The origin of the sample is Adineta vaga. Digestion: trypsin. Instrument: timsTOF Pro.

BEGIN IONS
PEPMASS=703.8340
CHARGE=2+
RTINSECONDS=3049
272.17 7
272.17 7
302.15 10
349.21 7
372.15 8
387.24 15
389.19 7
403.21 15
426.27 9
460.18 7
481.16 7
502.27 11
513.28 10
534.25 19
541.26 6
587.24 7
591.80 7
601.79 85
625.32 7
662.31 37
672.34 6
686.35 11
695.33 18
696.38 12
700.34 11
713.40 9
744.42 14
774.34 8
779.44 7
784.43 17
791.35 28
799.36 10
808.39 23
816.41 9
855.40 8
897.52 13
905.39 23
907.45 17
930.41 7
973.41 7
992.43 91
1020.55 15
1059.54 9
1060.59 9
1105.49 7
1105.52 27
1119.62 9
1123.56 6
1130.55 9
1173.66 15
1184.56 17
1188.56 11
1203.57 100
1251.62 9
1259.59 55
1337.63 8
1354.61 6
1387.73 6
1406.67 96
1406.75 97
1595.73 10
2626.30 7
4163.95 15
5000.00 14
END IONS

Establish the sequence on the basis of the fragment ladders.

The precursor m/z of 703.8340 at charge 2+ translates to a neutral mass of 1405.653 Da.

Starting from water plus a proton (19.018), the y series reads from the C-terminus:
y2 272.17: +253.15 = a gap (could be P + R, in either order)
y3 403.21: +131.04 = M
y4 534.25: +131.04 = M
y5 662.31: +128.06 = Q
y6 791.35: +129.04 = E
y7 905.39: +114.04 = N
y8 992.43: +87.04 = S
y9 1105.52: +113.09 = L/I
y11 1259.59: +154.07 = a gap (could be G + P, in either order)
Delta mass, final y ion to intact peptide (MH+): 147.07 = F

For the b series, read from the N-terminus and start from a proton (1.007):
b? 302.15: +301.14 = a gap of unknown composition
b? 502.27: +200.12 = a gap (could be L/I + S, or T + V, in either order)

What the steps support is F[154.07]LSNEQMM[253.15]; they leave the rest open. Any L could be I.

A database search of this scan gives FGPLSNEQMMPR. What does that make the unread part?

154.07 = GP (calculated 154.074)
253.15 = PR (calculated 253.154)
Whole peptide: calculated 1405.648 Da, measured 1405.653.

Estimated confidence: high, 99%
Fragment annotation: 272.17 is y(2) | 302.15 is b(3) | 372.15 is NEQ internal | 403.21 is y(3) | 502.27 is b(5) | 534.25 is y(4) | 541.26 is PLSNE internal | 601.79 is y(10)++ | 662.31 is y(5) | 695.33 is parent-NH3++ | 774.34 is y(6)-NH3 | 791.35 is y(6) | 855.40 is b(8)-H2O | 905.39 is y(7) | 992.43 is y(8) | 1105.52 is y(9) | 1184.56 is y(10)-H2O | 1259.59 is y(11)